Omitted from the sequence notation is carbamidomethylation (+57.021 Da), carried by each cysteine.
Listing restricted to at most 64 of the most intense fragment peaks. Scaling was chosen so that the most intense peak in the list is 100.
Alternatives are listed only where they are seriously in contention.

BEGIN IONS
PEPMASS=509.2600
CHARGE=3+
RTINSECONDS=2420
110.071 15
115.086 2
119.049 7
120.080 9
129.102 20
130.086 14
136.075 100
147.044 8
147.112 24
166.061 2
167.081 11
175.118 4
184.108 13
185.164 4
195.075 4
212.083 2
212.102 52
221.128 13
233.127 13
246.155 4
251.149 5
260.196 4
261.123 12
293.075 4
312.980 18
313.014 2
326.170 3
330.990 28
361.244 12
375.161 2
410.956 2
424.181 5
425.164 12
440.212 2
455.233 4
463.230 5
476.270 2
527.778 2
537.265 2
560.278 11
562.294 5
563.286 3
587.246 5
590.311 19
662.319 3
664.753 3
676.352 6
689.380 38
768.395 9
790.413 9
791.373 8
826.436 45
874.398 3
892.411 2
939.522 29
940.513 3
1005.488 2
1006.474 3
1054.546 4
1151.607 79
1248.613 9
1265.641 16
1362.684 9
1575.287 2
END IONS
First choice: YPNPDIHVNDTLK (confidence 99%)
Intensity explained: 73% | Cleavages seen: 12 of 12 | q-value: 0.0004 | Residues the ladder does not order: none
What each peak is: 147.11 (y1), 260.20 (y2), 361.24 (y3), 476.27 (y4), 590.31 (y5), 689.38 (y6), 826.44 (y7), 939.52 (y8), 1054.55 (y9), 527.78 (y9++), 1151.61 (y10), 1265.64 (y11), 1362.68 (y12), 261.12 (b2), 375.16 (b3), 587.25 (b5), 129.10 (y1-H2O), 130.09 (y1-NH3), 1248.61 (y11-NH3), 233.13 (a2), 184.11 (int(PN-CO)), 212.10 (int(PN)), 251.15 (int(IH)), 326.17 (int(PDI)), 424.18 (int(PNPD)), 440.21 (int(NPDI)), 463.23 (int(PDIH)), 537.27 (int(PNPDI)), 562.29 (int(PDIHV)), 110.07 (immonium H), 136.08 (immonium Y)

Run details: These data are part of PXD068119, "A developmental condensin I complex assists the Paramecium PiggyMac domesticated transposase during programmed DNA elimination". The biological source of the sample is Paramecium tetraurelia. Digestion was done with trypsin. For these measurements the instrument was timsTOF Pro 2.